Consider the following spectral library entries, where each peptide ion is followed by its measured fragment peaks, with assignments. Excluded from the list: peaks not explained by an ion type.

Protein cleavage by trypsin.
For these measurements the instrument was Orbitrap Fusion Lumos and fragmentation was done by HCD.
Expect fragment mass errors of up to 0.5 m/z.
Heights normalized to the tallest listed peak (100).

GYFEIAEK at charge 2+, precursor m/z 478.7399
193.20 = 100.0 a2
221.14 = 14.4 b2
258.22 = 7.8 y2-H2O
276.24 = 11.9 y2
347.27 = 25.8 y3
443.26 = 2.6 y4-NH3
460.39 = 32.4 y4
461.32 = 13.9 y4 isotope
571.40 = 8.0 y5-H2O
589.41 = 34.5 y5
590.34 = 14.3 y5 isotope
718.45 = 2.0 y6-H2O
736.47 = 99.0 y6
737.40 = 46.6 y6 isotope
How sure: very high, 99%